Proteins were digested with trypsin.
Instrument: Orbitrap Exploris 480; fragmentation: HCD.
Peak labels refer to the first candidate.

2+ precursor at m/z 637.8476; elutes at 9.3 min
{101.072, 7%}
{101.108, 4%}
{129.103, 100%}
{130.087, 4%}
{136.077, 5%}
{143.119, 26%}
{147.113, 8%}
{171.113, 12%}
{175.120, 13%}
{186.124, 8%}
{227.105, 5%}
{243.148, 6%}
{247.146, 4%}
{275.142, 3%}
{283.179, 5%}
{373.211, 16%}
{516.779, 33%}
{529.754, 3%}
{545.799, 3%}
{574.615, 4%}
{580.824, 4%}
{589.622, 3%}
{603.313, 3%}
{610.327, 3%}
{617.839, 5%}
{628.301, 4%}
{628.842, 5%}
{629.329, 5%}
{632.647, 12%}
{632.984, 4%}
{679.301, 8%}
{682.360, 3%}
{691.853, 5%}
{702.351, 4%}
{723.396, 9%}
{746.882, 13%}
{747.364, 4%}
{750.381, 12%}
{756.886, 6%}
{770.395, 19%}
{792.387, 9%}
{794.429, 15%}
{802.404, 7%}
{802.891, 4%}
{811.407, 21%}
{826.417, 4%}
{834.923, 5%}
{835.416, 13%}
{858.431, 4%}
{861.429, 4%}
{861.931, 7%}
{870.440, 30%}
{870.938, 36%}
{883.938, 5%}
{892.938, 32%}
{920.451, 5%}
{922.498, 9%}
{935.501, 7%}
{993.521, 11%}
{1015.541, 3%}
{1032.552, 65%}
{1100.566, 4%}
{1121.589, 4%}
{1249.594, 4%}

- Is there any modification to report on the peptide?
  The answer is no.

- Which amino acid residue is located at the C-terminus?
  Arginine [R].

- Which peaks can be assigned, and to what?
  y1: 175.12
y5: 603.31
y6: 750.38
y8: 935.50
y9: 1032.55
y9(2+): 516.78
y10(2+): 580.82
b3: 243.15
b11: 1100.57
prec-H2O(2+): 628.84
prec-NH3(2+): 629.33
int GKP: 283.18
K immonium: 101.11

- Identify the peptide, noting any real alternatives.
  {"GGKPGKFELADR": "very strong"}
Likely interfering peptide: KYEEELQAQAGRHPEK, 3+, precursor 638.33. Ions: y1 147.11, y3 373.21, b5 679.30, y6 723.40, y7 794.43, y9 993.52, y10 1121.59